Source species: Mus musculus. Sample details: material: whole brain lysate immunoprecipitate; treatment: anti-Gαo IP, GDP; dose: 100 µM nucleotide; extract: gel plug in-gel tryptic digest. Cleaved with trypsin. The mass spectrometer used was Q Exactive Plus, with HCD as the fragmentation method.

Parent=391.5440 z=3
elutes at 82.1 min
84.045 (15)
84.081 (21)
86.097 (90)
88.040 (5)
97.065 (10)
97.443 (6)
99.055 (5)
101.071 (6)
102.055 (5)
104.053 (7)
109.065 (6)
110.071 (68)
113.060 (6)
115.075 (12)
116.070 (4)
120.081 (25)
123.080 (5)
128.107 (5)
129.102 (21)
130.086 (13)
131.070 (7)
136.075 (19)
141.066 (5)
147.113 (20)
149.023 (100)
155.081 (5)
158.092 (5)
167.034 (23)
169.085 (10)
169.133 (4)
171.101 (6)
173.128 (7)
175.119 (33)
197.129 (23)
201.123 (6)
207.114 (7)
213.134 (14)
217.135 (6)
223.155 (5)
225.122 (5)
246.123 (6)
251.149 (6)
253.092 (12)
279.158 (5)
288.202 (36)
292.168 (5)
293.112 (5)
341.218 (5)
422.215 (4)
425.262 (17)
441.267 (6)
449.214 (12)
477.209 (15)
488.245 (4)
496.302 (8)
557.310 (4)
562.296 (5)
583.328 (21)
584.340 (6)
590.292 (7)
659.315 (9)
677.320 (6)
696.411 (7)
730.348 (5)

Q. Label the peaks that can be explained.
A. 175.119 y1 +R; 288.202 y2 +L; 425.262 y3 +H; 213.134 y3++; 496.302 y4 +A; 583.328 y5 +S; 292.168 y5++; 696.411 y6 +I; 225.122 b2 +[Gln->pyro-Glu]-QL; 477.209 b4 +DH; 590.292 b5 +I; 677.320 b6 +S; 158.092 y1-NH3; 207.114 b2-H2O; 659.315 b6-H2O; 730.348 b7-H2O; 84.045 a1; 197.129 a2; 449.214 a4; 562.296 a5; 173.128 int IS-CO; 201.123 int IS; 223.155 int HI-CO; 251.149 int HI; 253.092 int DH; 86.097 L/I immonium; 88.040 D immonium; 101.071 Q immonium; 110.071 H immonium

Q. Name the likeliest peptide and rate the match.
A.
- [Gln->pyro-Glu]-QLDHISAHLR: 99%

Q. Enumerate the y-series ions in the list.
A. y1, y2, y3, y4, y5 and y6.

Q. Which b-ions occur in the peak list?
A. b2, b4, b5 and b6.